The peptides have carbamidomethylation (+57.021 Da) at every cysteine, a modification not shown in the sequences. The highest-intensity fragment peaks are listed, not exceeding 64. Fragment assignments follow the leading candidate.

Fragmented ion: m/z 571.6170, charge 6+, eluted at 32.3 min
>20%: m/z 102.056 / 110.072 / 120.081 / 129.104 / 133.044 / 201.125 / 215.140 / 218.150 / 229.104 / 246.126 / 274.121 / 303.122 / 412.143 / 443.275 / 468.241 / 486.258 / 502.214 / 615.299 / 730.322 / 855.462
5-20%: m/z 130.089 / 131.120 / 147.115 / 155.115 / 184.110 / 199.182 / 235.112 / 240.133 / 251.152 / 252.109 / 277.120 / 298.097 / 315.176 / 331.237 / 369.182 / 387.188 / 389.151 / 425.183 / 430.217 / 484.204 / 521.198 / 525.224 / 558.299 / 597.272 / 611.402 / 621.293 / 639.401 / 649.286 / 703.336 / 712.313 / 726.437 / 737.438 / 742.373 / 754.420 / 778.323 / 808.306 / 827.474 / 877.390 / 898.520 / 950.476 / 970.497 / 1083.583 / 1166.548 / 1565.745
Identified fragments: y(1) 147.115; y(2) 218.150; y(3) 331.237; y(6) 742.373; y(8) 950.476; y(10) 1166.548; b(4) 486.258; b(5) 615.299; b(6) 730.322; b(7) 877.390; y(1)-H2O 129.104; y(1)-NH3 130.089; b(4)-H2O 468.241; b(6)-H2O 712.313; a(2) 201.125; int(KEE) 387.188; int(CLD) 389.151; int(HNC) 412.143; int(SEAH) 425.183; int(GTRK) 443.275; int(KEED) 502.214; int(NCHL) 525.224; Imm-E 102.056; Imm-H 110.072; Imm-F 120.081; Imm-C(cam) 133.044
Plausible peptides: {"DLKEEDFELLCLDGTRKPVSEAHNCHLAK": 0.90}
Modifications: only the fixed ones
Elemental formula: C146H234N42O49S2
Error: +0.9 ppm
Cleavages seen: 10 of 28
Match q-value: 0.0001
Neutral mass: 3423.658 Da
Order not shown by the fragments: D1-E4, E8-V19, S20-E21, A22-H23, N24-H26

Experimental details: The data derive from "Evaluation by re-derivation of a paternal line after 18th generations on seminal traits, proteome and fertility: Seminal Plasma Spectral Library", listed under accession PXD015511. Sample species: Oryctolagus cuniculus. Conditions of this sample: strain: paternal line R; material: seminal plasma; extract: 1D SDS-PAGE gel slices, in-gel trypsin digest. Proteins were cut into peptides with trypsin. The experiment used TripleTOF 5600 as its mass spectrometer.